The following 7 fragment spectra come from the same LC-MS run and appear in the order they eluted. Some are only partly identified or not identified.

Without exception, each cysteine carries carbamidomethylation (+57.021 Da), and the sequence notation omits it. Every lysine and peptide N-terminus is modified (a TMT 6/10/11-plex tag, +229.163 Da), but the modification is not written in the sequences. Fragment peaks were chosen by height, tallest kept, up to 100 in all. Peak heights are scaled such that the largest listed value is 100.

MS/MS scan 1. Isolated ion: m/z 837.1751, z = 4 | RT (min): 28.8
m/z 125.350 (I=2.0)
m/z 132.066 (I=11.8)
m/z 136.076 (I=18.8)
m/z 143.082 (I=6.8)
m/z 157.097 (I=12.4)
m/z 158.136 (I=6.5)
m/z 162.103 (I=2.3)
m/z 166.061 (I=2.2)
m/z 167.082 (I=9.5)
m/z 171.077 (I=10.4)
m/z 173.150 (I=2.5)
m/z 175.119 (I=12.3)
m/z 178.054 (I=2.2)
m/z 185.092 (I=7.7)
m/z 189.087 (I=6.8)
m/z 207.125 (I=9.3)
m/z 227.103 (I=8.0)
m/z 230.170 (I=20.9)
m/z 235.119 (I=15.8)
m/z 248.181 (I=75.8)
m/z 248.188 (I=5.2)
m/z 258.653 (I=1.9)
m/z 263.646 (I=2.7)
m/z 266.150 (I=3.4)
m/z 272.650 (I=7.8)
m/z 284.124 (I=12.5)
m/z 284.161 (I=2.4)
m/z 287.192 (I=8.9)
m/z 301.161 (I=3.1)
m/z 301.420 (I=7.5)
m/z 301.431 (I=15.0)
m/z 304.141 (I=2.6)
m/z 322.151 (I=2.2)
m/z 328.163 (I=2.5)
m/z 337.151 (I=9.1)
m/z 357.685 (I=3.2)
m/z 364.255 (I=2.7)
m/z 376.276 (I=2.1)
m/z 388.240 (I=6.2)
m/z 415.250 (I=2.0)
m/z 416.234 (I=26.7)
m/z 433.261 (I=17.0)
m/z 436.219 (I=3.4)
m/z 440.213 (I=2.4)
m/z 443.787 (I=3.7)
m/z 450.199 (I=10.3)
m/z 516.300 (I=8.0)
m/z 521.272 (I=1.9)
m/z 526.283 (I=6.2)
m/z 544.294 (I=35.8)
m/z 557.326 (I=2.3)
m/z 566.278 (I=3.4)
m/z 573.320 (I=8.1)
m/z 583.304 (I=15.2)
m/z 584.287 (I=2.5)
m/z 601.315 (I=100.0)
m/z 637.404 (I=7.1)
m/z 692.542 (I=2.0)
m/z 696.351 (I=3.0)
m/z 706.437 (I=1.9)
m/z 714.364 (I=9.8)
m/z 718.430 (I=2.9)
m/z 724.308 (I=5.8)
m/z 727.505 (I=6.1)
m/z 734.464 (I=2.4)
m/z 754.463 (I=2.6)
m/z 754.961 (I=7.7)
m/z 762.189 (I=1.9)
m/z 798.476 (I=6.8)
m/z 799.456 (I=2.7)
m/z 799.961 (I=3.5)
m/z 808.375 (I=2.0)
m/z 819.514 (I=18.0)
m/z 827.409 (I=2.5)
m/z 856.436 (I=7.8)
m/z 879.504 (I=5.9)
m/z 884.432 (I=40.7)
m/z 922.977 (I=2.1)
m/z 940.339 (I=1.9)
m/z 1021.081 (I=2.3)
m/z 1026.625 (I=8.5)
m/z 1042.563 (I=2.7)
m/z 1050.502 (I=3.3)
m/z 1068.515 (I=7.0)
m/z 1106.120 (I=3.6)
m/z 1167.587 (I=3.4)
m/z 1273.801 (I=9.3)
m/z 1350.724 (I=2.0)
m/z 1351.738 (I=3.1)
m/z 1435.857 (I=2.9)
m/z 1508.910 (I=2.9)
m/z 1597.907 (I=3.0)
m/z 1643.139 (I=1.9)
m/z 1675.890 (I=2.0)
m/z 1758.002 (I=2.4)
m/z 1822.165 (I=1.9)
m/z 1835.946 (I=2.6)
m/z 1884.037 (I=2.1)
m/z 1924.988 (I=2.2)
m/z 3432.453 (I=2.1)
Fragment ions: -
Peptide call: no peptide assigned
Measured neutral mass: 3344.671 Da

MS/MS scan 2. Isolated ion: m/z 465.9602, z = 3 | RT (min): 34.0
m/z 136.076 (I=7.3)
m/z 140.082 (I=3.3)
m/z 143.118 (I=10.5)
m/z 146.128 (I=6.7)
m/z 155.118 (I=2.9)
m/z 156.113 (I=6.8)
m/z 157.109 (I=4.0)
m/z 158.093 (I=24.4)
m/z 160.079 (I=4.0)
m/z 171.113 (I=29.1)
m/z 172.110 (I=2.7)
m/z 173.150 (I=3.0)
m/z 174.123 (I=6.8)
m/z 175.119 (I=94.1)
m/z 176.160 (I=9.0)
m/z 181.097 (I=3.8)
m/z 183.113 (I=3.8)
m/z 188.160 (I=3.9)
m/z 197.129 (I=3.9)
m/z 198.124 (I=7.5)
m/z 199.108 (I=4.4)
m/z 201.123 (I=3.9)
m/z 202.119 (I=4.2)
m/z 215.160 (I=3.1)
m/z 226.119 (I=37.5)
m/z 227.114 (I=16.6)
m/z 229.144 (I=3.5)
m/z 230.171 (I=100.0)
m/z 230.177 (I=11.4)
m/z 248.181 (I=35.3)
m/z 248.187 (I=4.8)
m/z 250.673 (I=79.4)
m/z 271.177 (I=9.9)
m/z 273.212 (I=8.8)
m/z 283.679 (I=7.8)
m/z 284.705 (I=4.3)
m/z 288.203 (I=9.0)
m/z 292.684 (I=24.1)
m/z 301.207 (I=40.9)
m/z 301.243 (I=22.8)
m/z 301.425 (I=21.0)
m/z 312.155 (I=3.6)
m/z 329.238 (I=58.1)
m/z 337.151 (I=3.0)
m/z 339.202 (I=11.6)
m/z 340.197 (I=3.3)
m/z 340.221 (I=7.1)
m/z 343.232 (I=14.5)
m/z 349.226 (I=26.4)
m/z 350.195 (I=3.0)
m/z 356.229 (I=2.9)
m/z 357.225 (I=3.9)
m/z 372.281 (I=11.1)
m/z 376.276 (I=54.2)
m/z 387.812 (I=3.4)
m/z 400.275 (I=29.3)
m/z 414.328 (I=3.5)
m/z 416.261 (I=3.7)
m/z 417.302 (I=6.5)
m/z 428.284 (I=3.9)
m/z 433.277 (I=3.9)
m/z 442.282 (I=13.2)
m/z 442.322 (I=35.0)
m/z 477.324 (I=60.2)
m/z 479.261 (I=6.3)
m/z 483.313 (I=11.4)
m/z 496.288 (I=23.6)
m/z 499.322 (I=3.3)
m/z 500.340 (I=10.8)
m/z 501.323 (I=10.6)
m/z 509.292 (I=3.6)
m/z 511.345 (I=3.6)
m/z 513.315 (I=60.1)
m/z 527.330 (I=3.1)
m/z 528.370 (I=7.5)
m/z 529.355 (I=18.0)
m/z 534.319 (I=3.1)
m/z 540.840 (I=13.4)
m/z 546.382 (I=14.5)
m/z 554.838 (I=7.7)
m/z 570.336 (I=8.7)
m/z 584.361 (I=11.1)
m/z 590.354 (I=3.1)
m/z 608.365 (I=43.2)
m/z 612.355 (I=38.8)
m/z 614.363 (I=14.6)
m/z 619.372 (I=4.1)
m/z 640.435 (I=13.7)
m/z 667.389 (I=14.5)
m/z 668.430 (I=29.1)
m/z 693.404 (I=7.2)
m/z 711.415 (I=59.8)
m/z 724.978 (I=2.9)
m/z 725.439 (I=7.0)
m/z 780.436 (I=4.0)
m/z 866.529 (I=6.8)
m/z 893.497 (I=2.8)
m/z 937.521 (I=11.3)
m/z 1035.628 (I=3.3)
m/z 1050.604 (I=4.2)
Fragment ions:
* 175.119 = y1
* 288.203 = y2
* 416.261 = y3
* 513.315 = y4
* 614.363 = y5
* 711.415 = y6
* 534.319 = y9++
* 329.238 = b1
* 442.322 = b2
* 529.355 = b3
* 343.232 = b4++
* 442.282 = b6++
* 554.838 = b8++
* 157.109 = y1-H2O
* 158.093 = y1-NH3
* 271.177 = y2-NH3
* 496.288 = y4-NH3
* 693.404 = y6-H2O
* 937.521 = y8-NH3
* 1050.604 = y9-NH3
* 511.345 = b3-H2O
* 668.430 = b4-NH3
* 866.529 = b6-NH3
* 433.277 = b6-H2O++
* 301.243 = a1
* 414.328 = a2
* 339.202 = int PQL
* 357.225 = int LSR
* 230.171 = intact tag
Peptide call: VLSRPTPQLR 99%
Mods: only the fixed ones | Calculated mass: 1394.8561 Da | Protein match: RAS guanyl-releasing protein 1 (Rasgrp1, Q9Z1S3) | Measured neutral mass: 1394.859 Da | Specificity: one end was not made by the enzyme

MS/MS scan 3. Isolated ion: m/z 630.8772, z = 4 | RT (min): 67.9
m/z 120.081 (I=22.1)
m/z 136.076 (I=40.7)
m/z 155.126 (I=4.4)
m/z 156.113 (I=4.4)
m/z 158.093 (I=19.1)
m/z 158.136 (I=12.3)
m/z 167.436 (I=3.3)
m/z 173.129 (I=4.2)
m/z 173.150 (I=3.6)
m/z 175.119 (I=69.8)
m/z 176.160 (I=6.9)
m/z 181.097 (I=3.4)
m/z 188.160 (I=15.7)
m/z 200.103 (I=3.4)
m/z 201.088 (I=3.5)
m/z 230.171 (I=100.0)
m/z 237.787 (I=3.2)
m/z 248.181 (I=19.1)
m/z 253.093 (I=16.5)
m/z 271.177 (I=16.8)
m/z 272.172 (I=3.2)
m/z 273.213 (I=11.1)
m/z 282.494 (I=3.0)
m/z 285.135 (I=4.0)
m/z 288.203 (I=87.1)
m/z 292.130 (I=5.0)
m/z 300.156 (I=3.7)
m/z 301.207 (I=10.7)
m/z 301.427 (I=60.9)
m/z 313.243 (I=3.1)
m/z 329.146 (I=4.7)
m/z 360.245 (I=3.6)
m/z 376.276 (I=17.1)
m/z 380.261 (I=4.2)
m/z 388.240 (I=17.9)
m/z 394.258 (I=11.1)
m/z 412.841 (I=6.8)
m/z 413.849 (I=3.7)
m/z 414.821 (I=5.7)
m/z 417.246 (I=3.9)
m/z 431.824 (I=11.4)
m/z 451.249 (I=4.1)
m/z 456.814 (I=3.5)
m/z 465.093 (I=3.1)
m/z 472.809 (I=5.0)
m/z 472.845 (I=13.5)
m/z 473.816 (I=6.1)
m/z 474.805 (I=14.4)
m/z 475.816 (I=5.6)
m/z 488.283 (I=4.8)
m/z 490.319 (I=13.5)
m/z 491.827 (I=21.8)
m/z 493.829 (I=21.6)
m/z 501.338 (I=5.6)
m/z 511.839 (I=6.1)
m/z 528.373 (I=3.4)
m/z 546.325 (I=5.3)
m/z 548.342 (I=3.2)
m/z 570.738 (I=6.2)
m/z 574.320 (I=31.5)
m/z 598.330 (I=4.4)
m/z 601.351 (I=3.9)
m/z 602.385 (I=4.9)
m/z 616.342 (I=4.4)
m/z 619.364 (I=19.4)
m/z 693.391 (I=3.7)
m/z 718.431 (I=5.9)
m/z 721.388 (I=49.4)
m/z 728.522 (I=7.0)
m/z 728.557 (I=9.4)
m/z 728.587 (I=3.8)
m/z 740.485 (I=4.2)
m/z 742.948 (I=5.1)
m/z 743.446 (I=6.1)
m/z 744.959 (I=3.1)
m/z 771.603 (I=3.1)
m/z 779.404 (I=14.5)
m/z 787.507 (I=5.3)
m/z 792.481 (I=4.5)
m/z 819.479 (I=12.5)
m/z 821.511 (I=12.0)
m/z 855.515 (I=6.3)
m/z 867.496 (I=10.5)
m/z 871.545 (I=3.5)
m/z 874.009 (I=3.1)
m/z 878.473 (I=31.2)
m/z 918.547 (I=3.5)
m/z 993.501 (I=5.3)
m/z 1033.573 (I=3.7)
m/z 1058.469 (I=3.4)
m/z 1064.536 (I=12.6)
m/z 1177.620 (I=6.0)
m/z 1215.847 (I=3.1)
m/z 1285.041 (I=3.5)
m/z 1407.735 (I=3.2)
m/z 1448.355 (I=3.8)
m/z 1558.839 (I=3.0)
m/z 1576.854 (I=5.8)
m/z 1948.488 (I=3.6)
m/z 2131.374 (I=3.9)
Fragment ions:
* 175.119 = y1
* 288.203 = y2
* 417.246 = y3
* 488.283 = y4
* 616.342 = y5
* 779.404 = y6
* 878.473 = y7
* 993.501 = y8
* 1064.536 = y9
* 1177.620 = y10
* 301.207 = b1
* 787.507 = b3
* 394.258 = b3++
* 821.511 = b9++
* 158.093 = y1-NH3
* 271.177 = y2-NH3
* 598.330 = y5-H2O
* 273.213 = a1
* 300.156 = int LAD
* 329.146 = int QAE
* 740.485 = int PTKLA
* 855.515 = int PTKLAD
* 136.076 = Y immonium
* 230.171 = intact tag
Peptide call: AKEPTKLADVYQAELR via the M+1 peak 99%
Mods: only the fixed ones | Calculated mass: 2518.4728 Da | Protein match: Glial fibrillary acidic protein (Gfap, P03995) | Measured neutral mass: 2519.480 Da (M+1 peak)

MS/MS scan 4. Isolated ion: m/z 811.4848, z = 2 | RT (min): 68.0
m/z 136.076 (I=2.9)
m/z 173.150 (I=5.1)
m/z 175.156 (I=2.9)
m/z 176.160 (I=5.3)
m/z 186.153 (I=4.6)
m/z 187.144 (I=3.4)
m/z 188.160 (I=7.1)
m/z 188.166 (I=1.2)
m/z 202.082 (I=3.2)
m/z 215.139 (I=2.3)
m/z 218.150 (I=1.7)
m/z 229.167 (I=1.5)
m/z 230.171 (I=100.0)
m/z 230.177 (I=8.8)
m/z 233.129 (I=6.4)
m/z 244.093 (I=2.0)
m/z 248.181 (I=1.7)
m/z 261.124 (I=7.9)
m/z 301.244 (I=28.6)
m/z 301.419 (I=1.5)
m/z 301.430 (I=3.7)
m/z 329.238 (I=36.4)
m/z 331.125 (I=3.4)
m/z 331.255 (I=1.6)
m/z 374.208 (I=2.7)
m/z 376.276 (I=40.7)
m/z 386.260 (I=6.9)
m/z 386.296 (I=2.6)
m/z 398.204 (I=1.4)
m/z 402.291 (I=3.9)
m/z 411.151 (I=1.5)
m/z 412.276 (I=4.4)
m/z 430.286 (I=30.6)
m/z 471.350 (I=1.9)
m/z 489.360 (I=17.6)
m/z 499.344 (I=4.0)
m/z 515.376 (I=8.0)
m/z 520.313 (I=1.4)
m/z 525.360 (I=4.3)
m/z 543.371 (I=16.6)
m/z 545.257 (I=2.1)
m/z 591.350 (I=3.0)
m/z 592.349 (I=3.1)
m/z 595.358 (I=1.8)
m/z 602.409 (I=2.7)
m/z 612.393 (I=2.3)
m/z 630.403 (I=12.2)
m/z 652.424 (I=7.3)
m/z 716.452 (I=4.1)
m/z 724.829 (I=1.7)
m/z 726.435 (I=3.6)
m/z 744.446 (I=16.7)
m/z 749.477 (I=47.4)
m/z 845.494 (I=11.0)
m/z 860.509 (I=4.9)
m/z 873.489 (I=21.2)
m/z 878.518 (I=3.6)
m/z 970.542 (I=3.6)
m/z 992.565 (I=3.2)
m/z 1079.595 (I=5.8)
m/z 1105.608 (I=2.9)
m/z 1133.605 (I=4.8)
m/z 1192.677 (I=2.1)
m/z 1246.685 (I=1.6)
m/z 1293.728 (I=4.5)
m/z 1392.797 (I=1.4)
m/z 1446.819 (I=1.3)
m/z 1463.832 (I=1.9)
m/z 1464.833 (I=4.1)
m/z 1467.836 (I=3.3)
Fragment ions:
* 376.276 = y1
* 489.360 = y2
* 652.424 = y3
* 749.477 = y4
* 878.518 = y5
* 992.565 = y6
* 1079.595 = y7
* 1192.677 = y8
* 1293.728 = y9
* 329.238 = b1
* 430.286 = b2
* 543.371 = b3
* 630.403 = b4
* 744.446 = b5
* 873.489 = b6
* 970.542 = b7
* 1133.605 = b8
* 1246.685 = b9
* 471.350 = y2-H2O
* 412.276 = b2-H2O
* 525.360 = b3-H2O
* 612.393 = b4-H2O
* 726.435 = b5-H2O
* 301.244 = a1
* 402.291 = a2
* 515.376 = a3
* 602.409 = a4
* 716.452 = a5
* 845.494 = a6
* 1105.608 = a8
* 187.144 = int TL-CO
* 202.082 = int SN
* 215.139 = int TL
* 233.129 = int PY-CO
* 244.093 = int NQ[Deamidated]
* 261.124 = int PY
* 331.125 = int SNQ[Deamidated]
* 374.208 = int PYI
* 136.076 = Y immonium
* 230.171 = intact tag
Peptide call: VTLSNQ[Deamidated]PYIK 99%
Mods: deamidation on Q6 | Calculated mass: 1620.9493 Da | Protein match: Thy-1 membrane glycoprotein (Thy1, P01831) | Measured neutral mass: 1620.955 Da

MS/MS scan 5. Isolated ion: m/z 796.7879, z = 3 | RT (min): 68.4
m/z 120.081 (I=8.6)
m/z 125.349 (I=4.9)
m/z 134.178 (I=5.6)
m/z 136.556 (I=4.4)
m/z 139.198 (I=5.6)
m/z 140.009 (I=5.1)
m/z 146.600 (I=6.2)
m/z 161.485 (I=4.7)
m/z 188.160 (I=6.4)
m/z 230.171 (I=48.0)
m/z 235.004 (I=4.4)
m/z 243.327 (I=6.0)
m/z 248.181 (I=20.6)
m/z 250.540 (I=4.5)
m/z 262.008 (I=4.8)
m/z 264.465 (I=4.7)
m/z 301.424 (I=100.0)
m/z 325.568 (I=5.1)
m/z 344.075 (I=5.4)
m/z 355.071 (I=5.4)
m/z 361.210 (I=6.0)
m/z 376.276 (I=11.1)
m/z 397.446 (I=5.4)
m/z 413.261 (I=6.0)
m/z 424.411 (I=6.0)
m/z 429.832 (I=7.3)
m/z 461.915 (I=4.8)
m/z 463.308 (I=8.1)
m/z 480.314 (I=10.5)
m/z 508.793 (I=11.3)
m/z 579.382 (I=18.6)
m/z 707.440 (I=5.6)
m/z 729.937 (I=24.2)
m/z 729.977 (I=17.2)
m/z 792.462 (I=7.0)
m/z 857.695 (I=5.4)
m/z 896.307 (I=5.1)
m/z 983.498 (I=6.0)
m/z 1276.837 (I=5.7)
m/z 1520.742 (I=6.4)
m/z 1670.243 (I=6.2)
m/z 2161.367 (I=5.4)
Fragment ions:
* 376.276 = y1
* 463.308 = y2
* 792.462 = y5
* 480.314 = b2
* 579.382 = b3
* 707.440 = b4
* 230.171 = intact tag
Peptide call: HLVQTQYLPSQASLESK via the M+1 peak 80%
Measured neutral mass: 2387.342 Da (M+1 peak)

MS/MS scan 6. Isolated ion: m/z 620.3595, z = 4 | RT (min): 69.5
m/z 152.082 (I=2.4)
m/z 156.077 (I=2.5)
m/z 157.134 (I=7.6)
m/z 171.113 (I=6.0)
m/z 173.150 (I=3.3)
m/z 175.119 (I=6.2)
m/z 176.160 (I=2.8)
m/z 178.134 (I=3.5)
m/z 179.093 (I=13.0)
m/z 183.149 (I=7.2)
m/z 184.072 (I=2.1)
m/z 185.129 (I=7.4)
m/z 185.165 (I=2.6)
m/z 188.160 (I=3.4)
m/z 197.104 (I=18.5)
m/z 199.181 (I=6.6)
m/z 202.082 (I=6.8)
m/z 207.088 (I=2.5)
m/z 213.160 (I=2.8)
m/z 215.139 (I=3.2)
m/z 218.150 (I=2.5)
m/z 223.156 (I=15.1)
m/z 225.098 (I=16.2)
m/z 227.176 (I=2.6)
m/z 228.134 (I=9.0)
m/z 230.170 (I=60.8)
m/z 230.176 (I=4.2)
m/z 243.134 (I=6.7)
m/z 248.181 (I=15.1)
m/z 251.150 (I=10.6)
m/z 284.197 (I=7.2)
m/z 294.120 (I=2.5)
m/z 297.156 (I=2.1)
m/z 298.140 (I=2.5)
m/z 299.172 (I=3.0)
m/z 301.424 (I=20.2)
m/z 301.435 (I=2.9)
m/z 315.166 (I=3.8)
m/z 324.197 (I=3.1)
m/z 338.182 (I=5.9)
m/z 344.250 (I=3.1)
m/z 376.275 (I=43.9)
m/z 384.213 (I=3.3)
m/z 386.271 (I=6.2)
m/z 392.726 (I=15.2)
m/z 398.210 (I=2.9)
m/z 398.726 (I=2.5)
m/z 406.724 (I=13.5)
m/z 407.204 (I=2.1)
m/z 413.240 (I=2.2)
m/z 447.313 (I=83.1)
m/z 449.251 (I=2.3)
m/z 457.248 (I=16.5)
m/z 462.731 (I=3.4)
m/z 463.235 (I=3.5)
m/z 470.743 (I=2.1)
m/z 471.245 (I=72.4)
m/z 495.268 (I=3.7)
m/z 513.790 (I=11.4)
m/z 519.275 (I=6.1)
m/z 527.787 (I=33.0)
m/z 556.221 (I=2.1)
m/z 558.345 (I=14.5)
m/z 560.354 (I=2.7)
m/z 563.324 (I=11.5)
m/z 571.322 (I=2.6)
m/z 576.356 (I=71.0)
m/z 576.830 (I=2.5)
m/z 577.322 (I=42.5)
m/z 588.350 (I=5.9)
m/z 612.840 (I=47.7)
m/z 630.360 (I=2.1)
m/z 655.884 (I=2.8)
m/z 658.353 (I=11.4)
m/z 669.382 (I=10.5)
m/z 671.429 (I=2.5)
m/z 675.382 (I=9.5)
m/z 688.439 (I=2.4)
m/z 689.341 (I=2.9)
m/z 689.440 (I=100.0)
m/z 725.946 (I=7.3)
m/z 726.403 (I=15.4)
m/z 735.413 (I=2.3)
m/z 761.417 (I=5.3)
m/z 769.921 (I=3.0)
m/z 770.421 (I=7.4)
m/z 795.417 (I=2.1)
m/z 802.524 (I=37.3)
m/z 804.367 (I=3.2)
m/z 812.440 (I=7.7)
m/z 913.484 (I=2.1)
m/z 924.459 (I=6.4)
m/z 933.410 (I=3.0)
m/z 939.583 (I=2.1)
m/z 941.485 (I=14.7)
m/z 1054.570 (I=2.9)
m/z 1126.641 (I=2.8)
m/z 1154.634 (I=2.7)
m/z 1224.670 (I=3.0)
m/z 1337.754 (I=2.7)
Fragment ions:
* 376.275 = y1
* 447.313 = y2
* 576.356 = y3
* 689.440 = y4
* 802.524 = y5
* 939.583 = y6
* 386.271 = b1
* 588.350 = b3
* 675.382 = b4
* 812.440 = b5
* 406.724 = b5++
* 941.485 = b6
* 471.245 = b6++
* 1054.570 = b7
* 527.787 = b7++
* 577.322 = b8++
* 1224.670 = b9
* 612.840 = b9++
* 1337.754 = b10
* 669.382 = b10++
* 726.403 = b11++
* 769.921 = b12++
* 558.345 = y3-H2O
* 671.429 = y4-H2O
* 571.322 = b3-NH3
* 658.353 = b4-NH3
* 795.417 = b5-NH3
* 398.210 = b5-NH3++
* 924.459 = b6-NH3
* 462.731 = b6-NH3++
* 519.275 = b7-NH3++
* 560.354 = a3
* 913.484 = a6
* 157.134 = int AL-CO
* 171.113 = int VA
* 184.072 = int NS-H2O
* 185.129 = int AL
* 185.165 = int IV-CO
* 197.104 = int SH-CO
* 199.181 = int LL-CO
* 202.082 = int NS
* 207.088 = int SH-H2O
* 213.160 = int IV
* 215.139 = int EI-CO
* 223.156 = int HL-CO
* 225.098 = int SH
* 227.176 = int LL
* 228.134 = int LN
* 243.134 = int EI
* 251.150 = int HL
* 284.197 = int IVA
* 297.156 = int LNS-H2O
* 299.172 = int ALN
* 315.166 = int LNS
* 338.182 = int SHL
* 413.240 = int EIVA
* 230.170 = intact tag
* 463.235 = b6-NH3++ 13C
* 770.421 = b12++ 13C
Peptide call: RAMSHEIVALNSHLLEAK via the M+1 peak 99%
Mods: only the fixed ones | Calculated mass: 2476.3990 Da | Protein match: Brain-enriched guanylate kinase-associated protein (Begain, Q68EF6) | Measured neutral mass: 2477.409 Da (M+1 peak)

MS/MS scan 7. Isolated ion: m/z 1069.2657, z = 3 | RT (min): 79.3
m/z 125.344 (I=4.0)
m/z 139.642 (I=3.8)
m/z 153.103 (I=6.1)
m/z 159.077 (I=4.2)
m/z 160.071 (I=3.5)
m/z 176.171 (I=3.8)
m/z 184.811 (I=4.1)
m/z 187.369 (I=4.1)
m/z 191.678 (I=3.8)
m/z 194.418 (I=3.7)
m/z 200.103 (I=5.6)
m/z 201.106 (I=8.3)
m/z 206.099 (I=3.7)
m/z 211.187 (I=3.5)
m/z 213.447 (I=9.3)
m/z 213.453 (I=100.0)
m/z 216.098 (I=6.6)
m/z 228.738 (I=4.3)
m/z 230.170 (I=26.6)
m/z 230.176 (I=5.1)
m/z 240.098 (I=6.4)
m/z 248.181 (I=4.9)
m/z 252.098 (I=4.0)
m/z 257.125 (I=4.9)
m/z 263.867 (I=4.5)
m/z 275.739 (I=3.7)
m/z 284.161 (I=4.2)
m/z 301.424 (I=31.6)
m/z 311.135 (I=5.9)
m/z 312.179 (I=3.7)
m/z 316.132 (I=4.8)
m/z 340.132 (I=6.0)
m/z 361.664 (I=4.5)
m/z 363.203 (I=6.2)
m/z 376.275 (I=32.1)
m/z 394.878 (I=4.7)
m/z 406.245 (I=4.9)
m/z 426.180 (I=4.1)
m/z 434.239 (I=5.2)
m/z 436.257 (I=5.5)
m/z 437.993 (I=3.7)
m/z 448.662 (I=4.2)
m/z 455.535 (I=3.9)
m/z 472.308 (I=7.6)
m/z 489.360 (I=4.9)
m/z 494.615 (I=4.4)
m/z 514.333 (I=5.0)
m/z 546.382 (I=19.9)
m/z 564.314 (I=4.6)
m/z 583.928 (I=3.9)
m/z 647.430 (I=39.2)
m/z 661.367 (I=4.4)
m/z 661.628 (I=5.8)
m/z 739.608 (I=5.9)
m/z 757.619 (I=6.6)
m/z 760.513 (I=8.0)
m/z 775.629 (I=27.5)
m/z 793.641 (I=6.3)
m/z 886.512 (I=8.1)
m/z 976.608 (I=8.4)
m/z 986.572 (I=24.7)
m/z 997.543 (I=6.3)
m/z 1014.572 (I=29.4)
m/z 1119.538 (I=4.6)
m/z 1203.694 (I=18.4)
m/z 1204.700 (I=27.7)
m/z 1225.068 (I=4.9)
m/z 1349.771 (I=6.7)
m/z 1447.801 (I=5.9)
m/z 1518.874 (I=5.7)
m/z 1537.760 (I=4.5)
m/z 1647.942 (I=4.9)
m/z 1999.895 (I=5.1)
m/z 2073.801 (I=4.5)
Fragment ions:
* 376.275 = y1
* 489.360 = y2
* 546.382 = y3
* 647.430 = y4
* 760.513 = y5
* 1203.694 = y9
* 514.333 = b2
* 886.512 = b5
* 1014.572 = b6
* 1447.801 = b11
* 997.543 = b6-NH3
* 986.572 = a6
* 316.132 = int PMS
* 363.203 = int PPPA
* 434.239 = int PPPAA
* 436.257 = int PPAAV
* 564.314 = int PPAAVQ
* 230.170 = intact tag
* 1204.700 = y9 13C
Peptide call: QRPFQQPPPAAVQQAQPMSQITGLK via the M+1 peak 85%
Mods: only the fixed ones | Calculated mass: 3203.7643 Da | Protein match: 3',5'-cyclic-AMP phosphodiesterase 4A (Pde4a, O89084) | Measured neutral mass: 3204.775 Da (M+1 peak)

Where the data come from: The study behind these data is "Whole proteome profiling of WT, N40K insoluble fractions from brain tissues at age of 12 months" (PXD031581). The sample derives from Mus musculus. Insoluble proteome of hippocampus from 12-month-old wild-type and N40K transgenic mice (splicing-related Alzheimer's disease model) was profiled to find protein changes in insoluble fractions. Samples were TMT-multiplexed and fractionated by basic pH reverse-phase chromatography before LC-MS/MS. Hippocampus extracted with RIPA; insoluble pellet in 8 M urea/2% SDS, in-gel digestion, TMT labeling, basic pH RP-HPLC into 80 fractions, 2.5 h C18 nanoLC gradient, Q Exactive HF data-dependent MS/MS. Conditions of this sample: run type: fraction series; material: hippocampus; time: 12 months of age; extract: RIPA-insoluble fraction (8 M urea, 2% SDS); tmt mix: wild type and N40K transgenic; fraction: 15. The proteins had been digested by trypsin. Run on Q Exactive HF, fragmented with HCD.